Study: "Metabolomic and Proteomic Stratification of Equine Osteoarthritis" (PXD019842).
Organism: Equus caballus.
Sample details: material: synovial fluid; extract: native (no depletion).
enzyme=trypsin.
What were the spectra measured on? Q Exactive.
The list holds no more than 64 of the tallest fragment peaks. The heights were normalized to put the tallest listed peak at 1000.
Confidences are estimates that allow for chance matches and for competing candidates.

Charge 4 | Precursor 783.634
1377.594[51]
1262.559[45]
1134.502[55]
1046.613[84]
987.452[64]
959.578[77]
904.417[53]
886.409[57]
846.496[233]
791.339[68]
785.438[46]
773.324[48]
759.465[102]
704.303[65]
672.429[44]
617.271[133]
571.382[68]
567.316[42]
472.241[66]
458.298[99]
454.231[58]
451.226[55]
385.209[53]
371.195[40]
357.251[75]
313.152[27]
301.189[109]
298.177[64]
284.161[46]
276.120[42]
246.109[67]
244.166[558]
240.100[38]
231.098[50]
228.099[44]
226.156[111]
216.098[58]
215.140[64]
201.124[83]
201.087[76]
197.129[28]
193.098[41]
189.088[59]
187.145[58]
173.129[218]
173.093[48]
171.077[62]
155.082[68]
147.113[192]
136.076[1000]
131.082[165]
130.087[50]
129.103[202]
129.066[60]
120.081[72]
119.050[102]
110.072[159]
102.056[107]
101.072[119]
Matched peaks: 147.113 -> y(1), 244.166 -> y(2), 357.251 -> y(3), 458.298 -> y(4), 571.382 -> y(5), 672.429 -> y(6), 759.465 -> y(7), 846.496 -> y(8), 959.578 -> y(9), 1046.613 -> y(10), 246.109 -> b(2), 617.271 -> b(5), 704.303 -> b(6), 791.339 -> b(7), 904.417 -> b(8), 1134.502 -> b(10), 1262.559 -> b(11), 1377.594 -> b(12), 129.103 -> y(1)-H2O, 130.087 -> y(1)-NH3, 226.156 -> y(2)-H2O, 228.099 -> b(2)-H2O, 773.324 -> b(7)-H2O, 886.409 -> b(8)-H2O, 987.452 -> b(9)-H2O, 131.082 -> a(1), 171.077 -> internal-ST-H2O, 173.129 -> internal-SL-CO, 187.145 -> internal-LT-CO, 189.088 -> internal-ST, 197.129 -> internal-LT-H2O, 201.124 -> internal-SL, 215.140 -> internal-LT, 216.098 -> internal-NT, 231.098 -> internal-TE, 276.120 -> internal-SST, 472.241 -> internal-LTEQ, 101.072 -> imm. Q, 102.056 -> imm. E, 110.072 -> imm. H, 120.081 -> imm. F, 136.076 -> imm. Y
Candidate: (cam)-TSSFHSSLTEQDSKDNTYSLSSTLTLPK
Match probability: 0.45
Competing matches: TSSFH(cam)SSLTEQDSKDNTYSLSSTLTLPK 0.25
The site of the modification is ambiguous.
Precursor neutral mass: 3130.507 Da